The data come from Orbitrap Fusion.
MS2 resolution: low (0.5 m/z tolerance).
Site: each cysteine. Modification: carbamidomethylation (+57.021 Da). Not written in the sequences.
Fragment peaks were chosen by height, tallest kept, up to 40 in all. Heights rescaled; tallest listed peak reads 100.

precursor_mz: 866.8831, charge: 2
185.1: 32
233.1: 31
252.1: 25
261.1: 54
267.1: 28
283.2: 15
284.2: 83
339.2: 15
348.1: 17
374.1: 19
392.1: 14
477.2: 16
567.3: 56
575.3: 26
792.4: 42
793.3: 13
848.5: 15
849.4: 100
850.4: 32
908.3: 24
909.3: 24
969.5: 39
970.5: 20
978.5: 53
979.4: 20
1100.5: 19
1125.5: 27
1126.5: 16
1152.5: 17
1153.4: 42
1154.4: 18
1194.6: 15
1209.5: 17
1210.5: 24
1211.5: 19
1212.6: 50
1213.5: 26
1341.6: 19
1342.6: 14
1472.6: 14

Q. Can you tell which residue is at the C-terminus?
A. R, arginine.

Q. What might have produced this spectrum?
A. EMMESFEGPQPADVR[Label:13C(6)15N(4)] - 99%

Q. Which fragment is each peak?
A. 185.1 (y1), 284.2 (y2), 567.3 (y5), 792.4 (y7), 849.4 (y8), 978.5 (y9), 1125.5 (y10), 1212.6 (y11), 1341.6 (y12), 1472.6 (y13), 261.1 (b2), 392.1 (b3), 267.1 (y2-NH3), 1194.6 (y11-H2O), 374.1 (b3-H2O), 233.1 (a2), 793.3 (y7 M+1), 850.4 (y8 M+1), 979.4 (y9 M+1), 1126.5 (y10 M+1), 1213.5 (y11 M+1), 1342.6 (y12 M+1)

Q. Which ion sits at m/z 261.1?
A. The ion at m/z 261.1 is b2, corresponding to the first 2 residues (EM), charge 1+.